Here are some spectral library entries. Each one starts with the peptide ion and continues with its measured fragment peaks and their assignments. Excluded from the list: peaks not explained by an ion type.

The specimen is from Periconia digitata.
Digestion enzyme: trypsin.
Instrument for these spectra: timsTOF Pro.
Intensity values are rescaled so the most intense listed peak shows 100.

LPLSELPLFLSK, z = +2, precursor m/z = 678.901
mz:324.223 int:1 <b3>
mz:347.225 int:2 <y3>
mz:427.215 int:2 <internal PLSE>
mz:494.290 int:2 <y4>
mz:522.284 int:3 <b5-H2O>
mz:540.300 int:7 <b5>
mz:625.390 int:1 <a6>
mz:653.383 int:3 <b6>
mz:669.900 int:1 <p-H2O²⁺>
mz:670.398 int:4 <p-NH3²⁺>
mz:704.429 int:15 <y6>
mz:750.441 int:2 <b7>
mz:817.511 int:8 <y7>
mz:863.519 int:1 <b8>
mz:946.551 int:4 <y8>
mz:1010.590 int:2 <b9>
mz:1033.588 int:20 <y9>
mz:1146.676 int:10 <y10>
mz:1225.724 int:3 <y11-H2O>
mz:1243.719 int:48 <y11>
mz:1356.801 int:100 <p>
Posterior probability: 0.99

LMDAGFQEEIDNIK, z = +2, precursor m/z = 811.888
mz:489.263 int:2 <y4>
mz:602.354 int:7 <y5>
mz:635.281 int:5 <b6>
mz:731.388 int:8 <y6>
mz:745.335 int:2 <b7-H2O>
mz:755.341 int:3 <y13²⁺>
mz:860.432 int:16 <y7>
mz:988.483 int:14 <y8>
mz:1174.565 int:2 <y10-H2O>
mz:1192.583 int:12 <y10>
mz:1245.590 int:4 <y11-H2O>
mz:1263.628 int:11 <y11>
mz:1622.764 int:100 <p>
Posterior probability: 0.99

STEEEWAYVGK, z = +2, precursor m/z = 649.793
mz:204.135 int:3 <y2>
mz:300.114 int:14 <b3-H2O>
mz:303.198 int:23 <y3>
mz:318.124 int:5 <b3>
mz:388.133 int:8 <internal EEE>
mz:421.183 int:4 <internal WAY>
mz:429.157 int:4 <b4-H2O>
mz:447.168 int:14 <b4>
mz:466.262 int:34 <y4>
mz:516.202 int:3 <internal EEWA>
mz:537.297 int:39 <y5>
mz:548.214 int:4 <a5>
mz:558.197 int:9 <b5-H2O>
mz:576.209 int:20 <b5>
mz:723.376 int:100 <y6>
mz:734.294 int:5 <a6>
mz:744.276 int:6 <b6-H2O>
mz:762.292 int:14 <b6>
mz:833.325 int:22 <b7>
mz:835.399 int:5 <y7-NH3>
mz:852.420 int:81 <y7>
mz:963.451 int:10 <y8-H2O>
mz:978.379 int:4 <b8-H2O>
mz:981.463 int:90 <y8>
mz:996.389 int:17 <b8>
mz:1092.493 int:18 <y9-H2O>
mz:1095.462 int:16 <b9>
mz:1110.501 int:100 <y9>
mz:1193.533 int:7 <y10-H2O>
mz:1211.558 int:26 <y10>
mz:1298.579 int:51 <p>
Posterior probability: 0.99

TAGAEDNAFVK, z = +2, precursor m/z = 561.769
mz:447.217 int:3 <y8²⁺>
mz:448.180 int:1 <internal DNAF>
mz:464.280 int:2 <y4>
mz:552.759 int:4 <p-H2O²⁺>
mz:578.319 int:3 <y5>
mz:693.350 int:24 <y6>
mz:712.283 int:5 <b8-H2O>
mz:822.393 int:41 <y7>
mz:859.350 int:1 <b9-H2O>
mz:893.430 int:16 <y8>
mz:950.451 int:100 <y9>
mz:1021.486 int:11 <y10>
mz:1122.531 int:13 <p>
Posterior probability: 0.99